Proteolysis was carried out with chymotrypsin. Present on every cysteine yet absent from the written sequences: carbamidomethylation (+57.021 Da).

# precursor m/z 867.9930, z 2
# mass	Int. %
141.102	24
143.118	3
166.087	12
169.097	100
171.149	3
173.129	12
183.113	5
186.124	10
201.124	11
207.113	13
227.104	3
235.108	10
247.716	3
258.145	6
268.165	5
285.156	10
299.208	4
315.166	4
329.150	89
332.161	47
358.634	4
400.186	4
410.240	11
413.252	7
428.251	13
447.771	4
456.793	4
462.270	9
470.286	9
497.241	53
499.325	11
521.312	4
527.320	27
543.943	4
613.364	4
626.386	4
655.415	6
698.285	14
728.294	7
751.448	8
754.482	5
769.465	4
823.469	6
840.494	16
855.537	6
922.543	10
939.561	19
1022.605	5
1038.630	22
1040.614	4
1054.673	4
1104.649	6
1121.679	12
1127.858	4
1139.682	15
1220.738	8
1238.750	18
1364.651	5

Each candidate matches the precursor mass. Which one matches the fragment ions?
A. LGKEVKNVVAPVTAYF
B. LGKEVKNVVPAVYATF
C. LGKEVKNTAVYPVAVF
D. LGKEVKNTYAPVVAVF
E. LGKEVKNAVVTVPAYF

E, sequence LGKEVKNAVVTVPAYF.

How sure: 0.99
Peak assignments:
ion	m/z
int. PA-CO	141.102
a2	143.118
y1	166.087
int. PA	169.097
int. VT-CO	173.129
int. VT-H2O	183.113
int. GK	186.124
int. VT	201.124
int. AY-CO	207.113
int. AY	235.108
int. KE	258.145
int. VPA	268.165
int. NAV	285.156
b3	299.208
int. GKE	315.166
y2	329.150
int. PAY	332.161
y3	400.186
b4-H2O	410.240
int. VKNA	413.252
b4	428.251
b9^2	470.286
y4	497.241
a5	499.325
b5	527.320
b6	655.415
b7-H2O	751.448
b7	769.465
b8-NH3	823.469
b8	840.494
b9-NH3	922.543
b9	939.561
b10	1038.630
b11-H2O	1121.679
b11	1139.682
b12-H2O	1220.738
b12	1238.750